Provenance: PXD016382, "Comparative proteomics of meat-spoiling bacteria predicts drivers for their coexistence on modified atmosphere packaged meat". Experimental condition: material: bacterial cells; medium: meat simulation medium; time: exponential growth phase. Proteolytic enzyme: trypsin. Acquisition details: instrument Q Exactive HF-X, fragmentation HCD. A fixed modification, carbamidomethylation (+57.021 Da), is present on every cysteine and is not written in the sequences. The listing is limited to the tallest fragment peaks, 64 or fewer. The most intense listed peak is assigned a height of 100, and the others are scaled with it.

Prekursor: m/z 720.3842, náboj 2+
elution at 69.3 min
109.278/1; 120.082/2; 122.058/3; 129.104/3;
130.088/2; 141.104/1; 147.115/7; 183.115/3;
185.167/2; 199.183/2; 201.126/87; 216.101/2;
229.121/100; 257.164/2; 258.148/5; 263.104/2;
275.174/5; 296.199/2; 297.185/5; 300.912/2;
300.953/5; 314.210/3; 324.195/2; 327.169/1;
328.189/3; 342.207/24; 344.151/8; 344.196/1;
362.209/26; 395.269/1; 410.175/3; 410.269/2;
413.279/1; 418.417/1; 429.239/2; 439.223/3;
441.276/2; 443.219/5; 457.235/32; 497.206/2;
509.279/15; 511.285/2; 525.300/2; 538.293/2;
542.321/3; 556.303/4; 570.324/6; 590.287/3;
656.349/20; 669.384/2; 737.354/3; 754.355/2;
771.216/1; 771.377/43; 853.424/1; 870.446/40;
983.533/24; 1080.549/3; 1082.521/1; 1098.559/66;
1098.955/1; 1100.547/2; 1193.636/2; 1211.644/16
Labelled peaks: {"y1+": 147.12, "y2+": 275.17, "y3+": 362.21, "y4+": 509.28, "y5+": 656.35, "y6+": 771.38, "y7+": 870.45, "y8+": 983.53, "y9+": 1098.56, "y10+": 1211.64, "b2+": 229.12, "b3+": 342.21, "b4+": 457.24, "b5+": 570.32, "b6+": 669.38, "y1-H2O+": 129.10, "y1-NH3+": 130.09, "y2-H2O+": 257.16, "y2-NH3+": 258.15, "y3-H2O+": 344.20, "y6-NH3+": 754.36, "y7-NH3+": 853.42, "y9-H2O+": 1080.55, "y10-H2O+": 1193.64, "b3-H2O+": 324.20, "b4-H2O+": 439.22, "a2+": 201.13, "a3+": 314.21, "a4+": 429.24, "a5+": 542.32, "int SQ": 216.10, "int DF": 263.10, "int DLV": 328.19, "int DFF": 410.18, "int IDLV": 441.28, "int DLVD": 443.22, "int DFFS": 497.21, "imm F": 120.08}
Best candidate: DLIDLVDFFSQK
Confidence in the match: 0.99
Chemical formula: C67H102N14O21
Error: +13.5 ppm
Bonds covered: 10 of 11
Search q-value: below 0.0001
From protein: Resolvase (CKN69_13180, A0A2R8A2P8)
Residues: 74-85
Protein's organism: Carnobacterium divergens
Observed mass: 1438.754 Da
Order not fixed by the main ion series: D1-L2